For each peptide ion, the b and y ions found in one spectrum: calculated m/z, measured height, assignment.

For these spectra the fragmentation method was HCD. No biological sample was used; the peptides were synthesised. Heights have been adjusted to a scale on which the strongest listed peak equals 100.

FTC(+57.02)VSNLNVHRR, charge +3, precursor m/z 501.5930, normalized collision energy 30
175.119 (6) [y1] 249.123 (7) [b2] 409.154 (1) [b3] 454.762 (3) [y7²⁺] 498.278 (31) [y8²⁺]
547.812 (35) [y9²⁺] 627.828 (100) [y10²⁺] 678.352 (44) [y11²⁺]

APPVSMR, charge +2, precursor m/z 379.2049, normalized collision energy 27
169.097 (18) [b2] 175.119 (7) [y1] 266.150 (1) [b3] 295.160 (11) [y5²⁺] 306.159 (1) [y2]
343.686 (40) [y6²⁺] 393.191 (5) [y3] 492.260 (5) [y4] 589.313 (100) [y5] 686.365 (3) [y6]

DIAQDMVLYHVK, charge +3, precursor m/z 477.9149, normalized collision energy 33
147.113 (52) [y1] 229.118 (64) [b2] 246.181 (32) [y2] 300.155 (9) [b3] 383.240 (74) [y3]
543.241 (10) [b5] 546.303 (81) [y4] 566.795 (22) [y9²⁺] 659.388 (100) [y5] 758.456 (61) [y6]
889.496 (36) [y7] 1004.523 (93) [y8]

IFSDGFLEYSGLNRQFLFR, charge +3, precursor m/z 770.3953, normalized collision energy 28
175.119 (2) [y1] 261.160 (19) [b2] 322.187 (1) [y2] 348.192 (3) [b3] 463.219 (1) [b4]
490.775 (1) [y7²⁺] 520.240 (1) [b5] 575.828 (2) [y9²⁺] 619.344 (3) [y10²⁺] 667.309 (1) [b6]
700.875 (9) [y11²⁺] 710.398 (1) [y5] 765.397 (15) [y12²⁺] 780.393 (1) [b7] 821.939 (20) [y13²⁺]
895.473 (7) [y14²⁺] 923.984 (23) [y15²⁺] 981.497 (16) [y16²⁺] 1025.013 (100) [y17²⁺] 1098.547 (21) [y18²⁺]

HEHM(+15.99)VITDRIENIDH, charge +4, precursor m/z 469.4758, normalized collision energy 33
156.077 (100) [y1] 202.587 (21) [b3²⁺] 267.109 (20) [b2] 271.104 (34) [y2] 276.105 (75) [b4²⁺]
325.639 (24) [b5²⁺] 379.182 (1) [b9³⁺] 382.181 (2) [b6²⁺] 384.188 (4) [y3] 404.168 (39) [b3]
432.705 (1) [b7²⁺] 448.733 (10) [y7²⁺] 459.891 (1) [b11³⁺] 497.905 (2) [b12³⁺] 498.231 (6) [y4]
506.246 (6) [y8²⁺] 536.931 (1) [y13³⁺] 551.203 (16) [b4] 556.770 (66) [y9²⁺] 568.269 (2) [b9²⁺]
573.942 (2) [b14³⁺] 579.946 (1) [y14³⁺] 613.312 (48) [y10²⁺] 627.273 (3) [y5] 650.271 (9) [b5]
662.846 (13) [y11²⁺] 689.333 (3) [b11²⁺] 736.364 (2) [y12²⁺] 740.357 (1) [y6] 746.354 (7) [b12²⁺]
763.356 (1) [b6] 896.458 (1) [y7] 1011.485 (1) [y8] 1112.533 (2) [y9]